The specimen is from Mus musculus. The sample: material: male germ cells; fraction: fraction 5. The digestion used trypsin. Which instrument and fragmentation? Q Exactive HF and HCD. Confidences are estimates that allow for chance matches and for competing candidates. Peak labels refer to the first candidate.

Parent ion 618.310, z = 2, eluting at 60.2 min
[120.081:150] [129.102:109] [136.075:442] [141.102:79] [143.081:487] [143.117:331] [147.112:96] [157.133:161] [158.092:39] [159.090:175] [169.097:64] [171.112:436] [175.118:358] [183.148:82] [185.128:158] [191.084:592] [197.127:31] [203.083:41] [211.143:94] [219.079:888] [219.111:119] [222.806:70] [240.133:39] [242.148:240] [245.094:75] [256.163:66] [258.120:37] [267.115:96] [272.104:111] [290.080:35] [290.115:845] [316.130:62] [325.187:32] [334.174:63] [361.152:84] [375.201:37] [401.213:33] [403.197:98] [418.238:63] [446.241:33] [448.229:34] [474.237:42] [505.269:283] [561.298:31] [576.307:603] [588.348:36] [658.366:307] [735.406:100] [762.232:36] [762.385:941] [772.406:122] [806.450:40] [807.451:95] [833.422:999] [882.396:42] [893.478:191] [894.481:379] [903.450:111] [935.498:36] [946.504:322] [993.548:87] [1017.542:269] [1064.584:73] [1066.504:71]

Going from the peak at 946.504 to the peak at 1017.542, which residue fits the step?
The spacing of 71.038 matches alanine (A), whose residue mass is 71.037.

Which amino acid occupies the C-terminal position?
Arginine (R)

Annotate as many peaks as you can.
y1 (175.118); y4 (418.238); y5 (505.269); y6 (576.307); y7 (762.385); y8 (833.422); y9 (946.504); y10 (1017.542); b2 (219.079); b3 (290.115); b4 (403.197); b5 (474.237); y1-NH3 (158.092); y4-NH3 (401.213); b3-H2O (272.104); a2 (191.084); a4 (375.201); a5 (446.241); internal AL-CO (157.133); internal AL (185.128); internal MA (203.083); internal ALA (256.163); internal AW (258.120); imm W (159.090)

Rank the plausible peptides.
{"SMALAWASSGVR": "almost certain"}

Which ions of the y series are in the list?
y1, y4, y5, y6, y7, y8, y9 and y10.

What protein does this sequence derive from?
Peroxisomal trans-2-enoyl-CoA reductase (Pecr, Q99MZ7), residues 184 to 195.

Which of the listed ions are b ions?
b2, b3, b4 and b5.

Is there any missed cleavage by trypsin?
None.